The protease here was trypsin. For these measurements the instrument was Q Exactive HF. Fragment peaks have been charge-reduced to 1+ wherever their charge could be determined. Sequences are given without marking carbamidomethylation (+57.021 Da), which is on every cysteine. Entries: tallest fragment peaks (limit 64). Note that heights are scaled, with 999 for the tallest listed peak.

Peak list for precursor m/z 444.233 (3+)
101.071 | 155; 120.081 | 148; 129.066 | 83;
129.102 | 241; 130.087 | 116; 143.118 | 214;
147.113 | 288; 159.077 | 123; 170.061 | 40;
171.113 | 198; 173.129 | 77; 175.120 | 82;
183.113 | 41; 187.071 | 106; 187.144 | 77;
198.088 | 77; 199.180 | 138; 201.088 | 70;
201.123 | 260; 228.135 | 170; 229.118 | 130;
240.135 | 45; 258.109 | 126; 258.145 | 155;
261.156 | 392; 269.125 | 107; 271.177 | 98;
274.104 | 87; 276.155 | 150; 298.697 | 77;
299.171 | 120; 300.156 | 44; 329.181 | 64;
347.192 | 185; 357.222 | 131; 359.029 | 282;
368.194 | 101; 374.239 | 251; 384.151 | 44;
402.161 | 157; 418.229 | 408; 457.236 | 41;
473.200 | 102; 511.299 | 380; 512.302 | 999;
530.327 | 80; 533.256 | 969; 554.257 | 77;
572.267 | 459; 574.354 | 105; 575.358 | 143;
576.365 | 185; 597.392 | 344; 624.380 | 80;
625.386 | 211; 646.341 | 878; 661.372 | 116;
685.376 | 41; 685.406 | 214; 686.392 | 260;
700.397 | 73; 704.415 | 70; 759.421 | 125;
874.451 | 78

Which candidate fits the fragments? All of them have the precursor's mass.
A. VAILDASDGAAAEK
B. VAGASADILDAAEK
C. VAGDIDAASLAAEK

(B)
In terms of matched b and y ions, the counts are 6 for A, 13 for B and 6 for C.

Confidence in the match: 99%
Assigned peaks:
- 147.11: y1
- 276.16: y2
- 347.19: y3
- 418.23: y4
- 533.26: y5
- 646.34: y6
- 759.42: y7
- 874.45: y8
- 171.11: b2
- 228.14: b3
- 299.17: b4
- 457.24: b6
- 572.27: b7
- 129.10: y1-H2O
- 130.09: y1-NH3
- 258.15: y2-H2O
- 329.18: y3-H2O
- 368.19: b5-H2O
- 554.26: b7-H2O
- 143.12: a2
- 271.18: a4
- 101.07: internal AG-CO
- 129.07: internal AG
- 159.08: internal AS
- 187.07: internal AD
- 201.09: internal AE
- 201.12: internal DI-CO
- 229.12: internal DI
- 258.11: internal DAA
- 274.10: internal SAD
- 300.16: internal ADI